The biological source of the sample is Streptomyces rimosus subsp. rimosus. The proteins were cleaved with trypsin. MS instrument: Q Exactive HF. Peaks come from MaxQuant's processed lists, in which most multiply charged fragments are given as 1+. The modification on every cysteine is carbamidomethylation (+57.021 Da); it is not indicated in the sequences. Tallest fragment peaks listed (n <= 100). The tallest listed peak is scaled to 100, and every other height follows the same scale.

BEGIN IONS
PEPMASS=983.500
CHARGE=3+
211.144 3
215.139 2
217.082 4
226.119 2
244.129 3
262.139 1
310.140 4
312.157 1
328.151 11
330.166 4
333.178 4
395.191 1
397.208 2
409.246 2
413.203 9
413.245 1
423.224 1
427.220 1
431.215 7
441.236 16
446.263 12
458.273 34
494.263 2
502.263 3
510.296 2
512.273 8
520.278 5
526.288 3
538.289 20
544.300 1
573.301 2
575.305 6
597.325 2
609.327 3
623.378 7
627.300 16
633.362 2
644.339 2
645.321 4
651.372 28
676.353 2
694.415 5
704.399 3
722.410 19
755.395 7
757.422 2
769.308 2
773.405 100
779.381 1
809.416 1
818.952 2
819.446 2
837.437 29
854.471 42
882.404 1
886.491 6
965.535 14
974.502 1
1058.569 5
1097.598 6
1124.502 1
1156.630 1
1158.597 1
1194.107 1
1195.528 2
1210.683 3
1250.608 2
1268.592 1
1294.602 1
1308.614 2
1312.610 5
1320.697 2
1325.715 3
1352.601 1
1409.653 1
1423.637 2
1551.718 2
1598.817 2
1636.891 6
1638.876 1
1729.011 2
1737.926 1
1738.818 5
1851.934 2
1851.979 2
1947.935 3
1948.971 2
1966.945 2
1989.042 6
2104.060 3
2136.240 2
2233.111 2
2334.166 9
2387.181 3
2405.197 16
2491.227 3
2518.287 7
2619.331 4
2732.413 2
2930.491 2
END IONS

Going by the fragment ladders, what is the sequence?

Neutral precursor mass: 2947.478 Da, from m/z 983.500 at charge 3+.

Reading the y ions from the C-terminus, with water plus a proton (19.018) as the start:
y? 458.273: +439.255 = unidentified residues
y? 573.301: +115.028 = D
y? 644.339: +71.038 = A
y? 757.422: +113.083 = L/I
y? 854.471: +97.049 = P
y? 1097.598: +243.127 = a gap (could be D + K, or R + S, in either order)
y? 1210.683: +113.085 = L/I
y? 1325.715: +115.032 = D
y? 1636.891: +311.176 = unidentified residues
y? 1851.979: +215.088 = a gap (could be N + T, or Q + S, in either order)
y? 1989.042: +137.063 = H
y? 2104.060: +115.018 = D
y? 2233.111: +129.051 = E
y? 2334.166: +101.055 = T
y? 2405.197: +71.031 = A
y? 2518.287: +113.090 = L/I
y? 2619.331: +101.044 = T
y? 2732.413: +113.082 = L/I
Whole peptide (MH+) minus the last y ion: 216.07 = a gap (could be D + T, or E + S, in either order)

b ladder from the N-terminus, baseline proton = 1.007:
b2 217.082: +216.075 = a gap (could be D + T, or E + S, in either order)
b3 330.166: +113.084 = L/I
b4 431.215: +101.049 = T
b5 544.300: +113.085 = L/I
b? 1312.610: +768.310 = unidentified residues
b? 1409.653: +97.043 = P
b? 1738.818: +329.165 = unidentified residues
b? 1966.945: +228.127 = a gap (could be D + L/I, or E + V, in either order)
b? 2491.227: +524.282 = unidentified residues
From the final b ion to the full peptide (MH+, water subtracted): 439.25 = unidentified residues

From b 1409.653, y 1325.715 and the neutral mass: 214.12 = a gap (could be L/I + T, in either order)
From b 1966.945, y 1097.598 and the neutral mass: 115.05 = D
From b 1966.945, y 854.471 and the neutral mass: 128.08 = K

Together the steps give (216.075 Da)LTLATEDH(215.088 Da)P(214.12 Da)DLDKPLAD(439.255 Da), with each open stretch written as its mass. Any L could be I.

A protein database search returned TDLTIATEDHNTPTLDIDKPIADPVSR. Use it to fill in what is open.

Gap 216.075 -> TD (216.075)
Gap 215.088 -> NT (215.091)
Gap 214.12 -> TL (214.132)
Gap 439.255 -> PVSR (439.254)
Peptide mass: 2947.477 Da (calculated).

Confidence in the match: very high, 99%
Matched peaks: internal PI at 211.144, internal LT at 215.139, b2 at 217.082, internal DK at 244.129, b3-H2O at 312.157, b3 at 330.166, internal PIAD at 397.208, b4-H2O at 413.203, internal PTLD at 427.220, b4 at 431.215, y4 at 458.273, internal PIADP at 494.263, b5-H2O at 526.288, b5 at 544.300, y5 at 573.301, b6-H2O at 597.325, y6 at 644.339, y7 at 757.422, y15^2 at 818.952, y8 at 854.471, y10 at 1097.598, y22-H2O^2 at 1194.107, y11 at 1210.683, b12-H2O at 1294.602, b12 at 1312.610, y12 at 1325.715, b13 at 1409.653, y15 at 1636.891, b16 at 1738.818, y17 at 1851.979, b18 at 1966.945, y18 at 1989.042, y19 at 2104.060, y20 at 2233.111, y21 at 2334.166, y22-H2O at 2387.181, y22 at 2405.197, b23 at 2491.227, y23 at 2518.287, y24 at 2619.331, y25 at 2732.413